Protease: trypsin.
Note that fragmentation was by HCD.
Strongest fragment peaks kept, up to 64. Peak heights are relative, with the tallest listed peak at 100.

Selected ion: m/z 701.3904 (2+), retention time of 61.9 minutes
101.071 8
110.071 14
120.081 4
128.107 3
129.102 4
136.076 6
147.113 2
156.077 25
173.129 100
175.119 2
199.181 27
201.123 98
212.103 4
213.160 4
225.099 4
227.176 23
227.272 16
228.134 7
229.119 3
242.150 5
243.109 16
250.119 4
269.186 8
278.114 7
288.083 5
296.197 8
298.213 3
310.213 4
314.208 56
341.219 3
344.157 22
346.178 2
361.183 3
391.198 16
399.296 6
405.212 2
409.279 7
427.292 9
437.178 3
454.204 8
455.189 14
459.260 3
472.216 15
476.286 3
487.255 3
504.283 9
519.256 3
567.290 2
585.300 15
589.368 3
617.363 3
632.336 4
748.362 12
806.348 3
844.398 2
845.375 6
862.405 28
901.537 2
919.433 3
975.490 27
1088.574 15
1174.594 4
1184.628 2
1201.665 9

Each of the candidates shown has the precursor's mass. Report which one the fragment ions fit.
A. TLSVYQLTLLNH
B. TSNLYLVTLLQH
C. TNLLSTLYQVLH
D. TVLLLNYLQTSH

Answer: D
Number of matched b and y ions: 1 for A, 1 for B, 1 for C and 13 for D.

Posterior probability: 99%
Marked peaks:
  101.07 immonium Q
  110.07 immonium H
  136.08 immonium Y
  156.08 y1
  173.13 a2
  199.18 internal-LL-CO
  201.12 b2
  213.16 internal-VL
  225.10 y2-H2O
  227.18 internal-LL
  228.13 internal-LN
  242.15 internal-LQ
  243.11 y2
  250.12 internal-NY-CO
  278.11 internal-NY
  296.20 b3-H2O
  314.21 b3
  341.22 internal-LLN
  344.16 y3
  391.20 internal-LNY
  399.30 a4
  405.21 internal-YLQ
  409.28 b4-H2O
  427.29 b4
  454.20 y4-H2O
  455.19 y4-NH3
  472.22 y4
  504.28 internal-LLNY
  519.26 internal-NYLQ
  567.29 y5-H2O
  585.30 y5
  748.36 y6
  844.40 y7-H2O
  845.38 y7-NH3
  862.41 y7
  975.49 y8
  1088.57 y9
  1184.63 y10-NH3
  1201.67 y10